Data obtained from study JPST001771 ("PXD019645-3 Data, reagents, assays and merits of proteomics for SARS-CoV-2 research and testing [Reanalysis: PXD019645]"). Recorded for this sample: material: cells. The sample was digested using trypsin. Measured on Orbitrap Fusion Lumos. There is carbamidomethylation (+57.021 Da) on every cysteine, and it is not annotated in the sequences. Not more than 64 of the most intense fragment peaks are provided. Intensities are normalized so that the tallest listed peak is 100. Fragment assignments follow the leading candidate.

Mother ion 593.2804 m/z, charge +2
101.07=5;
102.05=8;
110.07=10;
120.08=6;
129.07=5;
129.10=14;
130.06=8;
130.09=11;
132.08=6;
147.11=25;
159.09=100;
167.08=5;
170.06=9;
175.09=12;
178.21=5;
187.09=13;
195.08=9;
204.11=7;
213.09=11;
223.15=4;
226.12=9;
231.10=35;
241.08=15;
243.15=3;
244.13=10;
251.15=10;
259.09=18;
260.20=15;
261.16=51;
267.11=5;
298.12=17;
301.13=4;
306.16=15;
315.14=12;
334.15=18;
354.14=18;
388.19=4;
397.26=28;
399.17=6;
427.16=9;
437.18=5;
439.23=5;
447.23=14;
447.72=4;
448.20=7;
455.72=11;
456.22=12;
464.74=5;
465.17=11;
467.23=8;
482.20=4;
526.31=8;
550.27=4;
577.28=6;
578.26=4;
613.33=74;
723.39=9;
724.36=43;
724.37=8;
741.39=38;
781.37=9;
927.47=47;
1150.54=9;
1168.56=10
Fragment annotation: Imm-Q = 101.07, a1 = 102.05, Imm-H = 110.07, y1-H2O = 129.10, y1-NH3 = 130.09, y1 = 147.11, Imm-W = 159.09, int(HI-CO) = 223.15, a2 = 231.10, b2-H2O = 241.08, int(HI) = 251.15, b2 = 259.09, y2 = 260.20, int(EH) = 267.11, int(WQ) = 315.14, int(SEH) = 354.14, y3 = 397.26, b3-H2O = 427.16, y7-NH3^2+ = 455.72, y7-NH3^2+ iso1 = 456.22, int(QSEH) = 482.20, y5 = 613.33, y6-NH3 = 724.36, y6 = 741.39, y7 = 927.47
Leading candidate: EEWQSEHIK
Conf.: very high, 99%
Molecular formula: C52H76N14O18 | Calculated mass: 1184.5462 Da | Precursor mass error: +0.0 ppm | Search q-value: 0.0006 | Measured neutral mass: 1184.546 Da | Residues whose order the peaks leave open: S5-E6